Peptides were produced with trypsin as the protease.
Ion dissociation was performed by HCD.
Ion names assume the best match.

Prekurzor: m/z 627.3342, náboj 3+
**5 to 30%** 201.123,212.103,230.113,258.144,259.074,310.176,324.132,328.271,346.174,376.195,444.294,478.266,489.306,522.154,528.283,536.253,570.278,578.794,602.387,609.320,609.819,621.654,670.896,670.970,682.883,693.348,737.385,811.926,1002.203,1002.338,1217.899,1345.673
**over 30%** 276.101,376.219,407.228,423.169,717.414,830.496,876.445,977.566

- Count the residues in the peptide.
  Number of residues: 15.

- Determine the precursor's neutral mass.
  Subtract 1.00728 from the m/z and multiply the result by 3: 1878.981 Da.

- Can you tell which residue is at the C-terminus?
  Lysine, written K.

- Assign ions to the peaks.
  y2	310.176
y3	407.228
y4	478.266
y11^2	682.883
y13^2	811.926
y14^2	876.445
b2	258.144
b9^2	578.794
b12^2	737.385
b9-17^2	570.278
b11-17^2	693.348
prec-17^3	621.654

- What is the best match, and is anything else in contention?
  {"KEEELREIEVFAPYK": "99%"}
Apparently also in the isolation window: M(+15.99)QFIDLITQK, charge 2, m/z 626.83; its peaks: b2 276.101, y3 376.219, b3 423.169, y4 489.306, b4 536.253, y5 602.387, y6 717.414, y7 830.496, y8 977.566